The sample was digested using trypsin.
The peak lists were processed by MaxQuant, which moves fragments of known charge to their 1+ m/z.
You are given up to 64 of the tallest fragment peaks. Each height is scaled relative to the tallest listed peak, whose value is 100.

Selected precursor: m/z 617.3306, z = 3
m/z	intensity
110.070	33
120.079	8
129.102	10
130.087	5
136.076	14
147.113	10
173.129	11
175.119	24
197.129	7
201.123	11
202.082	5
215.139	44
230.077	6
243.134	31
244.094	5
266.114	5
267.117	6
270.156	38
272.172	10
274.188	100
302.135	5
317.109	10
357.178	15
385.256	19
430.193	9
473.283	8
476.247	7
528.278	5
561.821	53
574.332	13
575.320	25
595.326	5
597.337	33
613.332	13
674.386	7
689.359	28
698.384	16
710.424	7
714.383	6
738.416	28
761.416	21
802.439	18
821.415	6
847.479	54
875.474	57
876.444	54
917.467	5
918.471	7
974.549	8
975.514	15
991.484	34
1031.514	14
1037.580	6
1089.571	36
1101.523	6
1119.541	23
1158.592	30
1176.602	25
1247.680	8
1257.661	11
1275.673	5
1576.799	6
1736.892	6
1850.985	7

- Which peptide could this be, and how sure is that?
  {"LEERPLHVDSVVSDVR": "secure"}

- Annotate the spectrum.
  110.070: immonium H, 175.119: y1, 215.139: a2, 243.134: b2, 274.188: y2, 302.135: internal-VDS, 476.247: y4, 528.278: b4, 575.320: y5, 613.332: y11 2+, 674.386: y6, 710.424: a6, 738.416: b6, 761.416: y7, 847.479: a7, 875.474: b7, 876.444: y8, 974.549: b8, 975.514: y9, 1089.571: b9, 1158.592: b10-H2O, 1176.602: b10, 1247.680: a11, 1257.661: b11-H2O, 1275.673: b11, 1576.799: b14, 1736.892: y15

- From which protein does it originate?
  DNA 3'-5' helicase (LOC118272747, A0A9R0D9E0, Spodoptera frugiperda), residues 1190 to 1205.

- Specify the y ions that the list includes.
  y1, y2, y4, y5, y6, y7, y8, y9, y11 and y15.

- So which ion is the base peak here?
  The peak at m/z 274.188 belongs to y2, i.e. the last 2 residues (VR), charge 1+.

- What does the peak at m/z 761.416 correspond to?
  The ion y7 accounts for m/z 761.416: the last 7 residues (SVVSDVR), charge 1+.